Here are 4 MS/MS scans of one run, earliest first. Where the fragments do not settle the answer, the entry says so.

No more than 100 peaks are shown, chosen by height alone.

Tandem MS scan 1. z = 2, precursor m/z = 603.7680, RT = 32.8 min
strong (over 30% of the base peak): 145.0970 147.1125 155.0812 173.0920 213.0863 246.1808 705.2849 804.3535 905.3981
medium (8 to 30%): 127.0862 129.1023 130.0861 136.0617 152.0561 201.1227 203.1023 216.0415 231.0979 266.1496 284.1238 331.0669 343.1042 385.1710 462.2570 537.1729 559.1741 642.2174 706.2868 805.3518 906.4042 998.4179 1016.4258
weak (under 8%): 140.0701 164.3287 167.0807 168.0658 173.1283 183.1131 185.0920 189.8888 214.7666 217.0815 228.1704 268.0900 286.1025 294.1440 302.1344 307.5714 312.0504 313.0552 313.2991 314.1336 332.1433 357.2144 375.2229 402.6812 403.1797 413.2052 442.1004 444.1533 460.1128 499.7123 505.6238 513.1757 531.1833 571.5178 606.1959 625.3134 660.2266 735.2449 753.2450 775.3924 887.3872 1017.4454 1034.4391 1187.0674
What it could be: {"ATETVY[+79.9663]SEVK": "99%"}
Fragment ions:
m/z 705.28: y5
m/z 155.08: b2-H2O
m/z 905.40: y7
m/z 145.10: a2
m/z 804.35: y6
m/z 173.09: b2
m/z 246.18: y2
m/z 147.11: y1
m/z 213.09: internal TE-H2O
m/z 1016.43: y8-H2O
m/z 284.12: b3-H2O
m/z 129.10: y1-H2O
m/z 906.40: y7 M+1
m/z 462.26: y4
m/z 706.29: y5 M+1
m/z 203.10: internal TE-CO
m/z 231.10: internal TE
m/z 130.09: y1-NH3
m/z 331.07: internal Y[+79.9663]S
m/z 343.10: internal VY[+79.9663]
m/z 385.17: b4-H2O
m/z 216.04: Imm-Y(ph)
m/z 201.12: internal TV
m/z 805.35: y6 M+1
m/z 173.13: internal TV-CO
m/z 314.13: internal TET-H2O
m/z 1034.44: y8
m/z 357.21: y3-H2O
m/z 531.18: internal TVY[+79.9663]S
m/z 460.11: internal Y[+79.9663]SE
m/z 444.15: internal TVY[+79.9663]
m/z 332.14: internal TET
m/z 375.22: y3
m/z 442.10: internal Y[+79.9663]SE-H2O
m/z 402.68: y6^2
m/z 183.11: internal TV-H2O
m/z 228.17: y2-H2O
m/z 403.18: y6^2 M+1
m/z 217.08: internal SE
m/z 887.39: y7-H2O
m/z 302.13: b3

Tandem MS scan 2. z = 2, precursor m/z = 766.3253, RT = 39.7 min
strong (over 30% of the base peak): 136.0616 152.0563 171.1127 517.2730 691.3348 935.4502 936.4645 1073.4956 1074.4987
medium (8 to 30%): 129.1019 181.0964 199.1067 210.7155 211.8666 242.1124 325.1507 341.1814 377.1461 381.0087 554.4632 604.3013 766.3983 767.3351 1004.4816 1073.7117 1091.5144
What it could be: {"SGPTSS[+79.9663]PFSSPASSR": "95%"}
Fragment ions:
m/z 935.45: y9
m/z 517.27: y5
m/z 691.33: y7
m/z 325.15: b4-H2O
m/z 1004.48: y10-H3PO4
m/z 604.30: y6
m/z 1091.51: y11-H3PO4
m/z 242.11: b3

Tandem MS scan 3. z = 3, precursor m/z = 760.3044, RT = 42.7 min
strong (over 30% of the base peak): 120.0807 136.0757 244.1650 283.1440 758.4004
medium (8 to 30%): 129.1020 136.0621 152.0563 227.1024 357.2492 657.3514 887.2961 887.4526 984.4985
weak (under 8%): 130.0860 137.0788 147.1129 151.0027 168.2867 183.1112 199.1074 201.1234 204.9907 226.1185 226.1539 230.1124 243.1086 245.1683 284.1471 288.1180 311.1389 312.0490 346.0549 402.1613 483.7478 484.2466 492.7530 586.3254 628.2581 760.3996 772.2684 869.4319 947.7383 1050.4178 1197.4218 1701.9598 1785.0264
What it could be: {"YFDNKDDDS[+79.9663]DPETANDLPK": "99%"}
Fragment ions:
m/z 136.08: Imm-Y
m/z 244.17: y2
m/z 283.14: a2
m/z 120.08: Imm-F
m/z 758.40: y7
m/z 129.10: y1-H2O
m/z 984.50: y9
m/z 657.35: y6
m/z 227.10: internal PE
m/z 357.25: y3
m/z 887.45: y8
m/z 199.11: internal PE-CO
m/z 147.11: y1
m/z 284.15: a2 M+1
m/z 1197.42: b10-H3PO4
m/z 226.15: y2-H2O
m/z 869.43: y8-H2O
m/z 311.14: b2
m/z 245.17: y2 M+1
m/z 483.75: y9-H2O^2
m/z 130.09: y1-NH3
m/z 137.08: Imm-Y M+1
m/z 586.33: y5
m/z 484.25: y9-H2O^2 M+1
m/z 628.26: internal PETAND
m/z 492.75: y9^2
m/z 402.16: internal TAND

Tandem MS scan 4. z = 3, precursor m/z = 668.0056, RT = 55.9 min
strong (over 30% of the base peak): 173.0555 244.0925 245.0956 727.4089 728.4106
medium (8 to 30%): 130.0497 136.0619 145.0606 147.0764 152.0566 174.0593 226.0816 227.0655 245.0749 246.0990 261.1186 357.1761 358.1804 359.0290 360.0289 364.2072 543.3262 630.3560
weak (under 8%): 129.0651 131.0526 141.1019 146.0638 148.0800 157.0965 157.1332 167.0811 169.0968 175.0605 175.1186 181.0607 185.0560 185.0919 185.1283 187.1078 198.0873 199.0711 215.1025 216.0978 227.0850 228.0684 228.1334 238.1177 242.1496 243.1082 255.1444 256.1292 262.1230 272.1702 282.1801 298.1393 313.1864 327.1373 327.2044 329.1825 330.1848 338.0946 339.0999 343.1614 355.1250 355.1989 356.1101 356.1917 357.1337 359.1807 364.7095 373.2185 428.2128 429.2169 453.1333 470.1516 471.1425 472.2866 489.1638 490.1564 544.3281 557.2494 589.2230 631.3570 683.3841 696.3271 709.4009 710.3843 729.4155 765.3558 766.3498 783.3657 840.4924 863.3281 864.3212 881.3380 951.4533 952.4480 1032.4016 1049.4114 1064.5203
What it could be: {"LNSPTNSS[+79.9663]PALLPSAVTPR": "40%", "LNSPTNS[+79.9663]SPALLPSAVTPR": "25%", "LNS[+79.9663]PTNSSPALLPSAVTPR": "20%", "LNSPT[+79.9663]NSSPALLPSAVTPR": "10%"}
The site of the modification is ambiguous.
Fragment ions under the best match:
m/z 727.41: y7
m/z 728.41: y7 M+1
m/z 630.36: y6
m/z 364.21: y7^2
m/z 543.33: y5
m/z 282.18: internal PAL
m/z 272.17: y2
m/z 729.42: y7 M+2
m/z 255.14: y2-NH3
m/z 840.49: y8
m/z 631.36: y6 M+1
m/z 863.33: b8-H2O
m/z 472.29: y4
m/z 238.12: internal PSA-H2O
m/z 256.13: internal PSA
m/z 709.40: y7-H2O
m/z 881.34: b8
m/z 175.12: y1
m/z 298.14: b3-NH3
m/z 355.20: y7-H2O^2
m/z 783.37: b8-H3PO4
m/z 373.22: y3
m/z 364.71: y7^2 M+1
m/z 228.13: b2
m/z 544.33: y5 M+1
m/z 710.38: y7-NH3
m/z 696.33: b7-H2O
m/z 356.19: y3-NH3
m/z 951.45: b10-H3PO4
m/z 1032.40: b10-NH3

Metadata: The sample under study is from Mus musculus. Sample conditions: material: CD11b+ myeloid bone marrow cells; genotype: Ptpn11 D61G heterozygous; time: 2 h; medium: serum-free medium; extract: TiO2-enriched phosphopeptides. The peptides come from proteins digested with trypsin. These spectra were measured on Q Exactive.